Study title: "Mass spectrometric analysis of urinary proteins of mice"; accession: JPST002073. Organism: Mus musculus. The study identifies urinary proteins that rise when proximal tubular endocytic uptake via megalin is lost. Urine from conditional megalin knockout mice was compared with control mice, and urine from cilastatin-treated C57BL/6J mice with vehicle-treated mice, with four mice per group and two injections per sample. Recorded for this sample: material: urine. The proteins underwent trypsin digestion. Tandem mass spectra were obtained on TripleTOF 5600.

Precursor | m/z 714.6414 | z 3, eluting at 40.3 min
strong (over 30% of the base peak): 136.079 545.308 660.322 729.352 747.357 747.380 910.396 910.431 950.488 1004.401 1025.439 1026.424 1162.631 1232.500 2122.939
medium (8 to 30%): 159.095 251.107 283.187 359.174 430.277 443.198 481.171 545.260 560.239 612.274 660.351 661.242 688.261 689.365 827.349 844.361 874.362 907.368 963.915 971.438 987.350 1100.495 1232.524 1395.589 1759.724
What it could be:
1) GIGMWNANC[Carbamidomethyl]LDYSDDALAR, 0.99
PTMs: carbamidomethylation on C9 | Chemical formula: C90H136N26O31S2 | Mass error: -13.2 ppm | Cleavages seen: 10 of 18 | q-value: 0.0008 | Source protein: Di-N-acetylchitobiase (Ctbs, Q8R242) | Residues: 334-352 | Taxon: Mus musculus | Observed mass: 2140.902 Da | Order not shown by the fragments: G1-M4, N6-N8, A16-R19
Explained peaks: 159.095 (imm. W) | 359.174 (b_4) | 430.277 (y_4) | 545.260 (b_5) | 545.308 (y_5) | 660.322 (y_6) | 729.352 (y_7-H2O) | 747.357 (y_7) | 827.349 (b_8-NH3) | 844.361 (b_8) | 910.431 (y_8) | 1004.401 (b_9) | 1025.439 (y_9) | 1232.524 (b_11) | 1395.589 (b_12)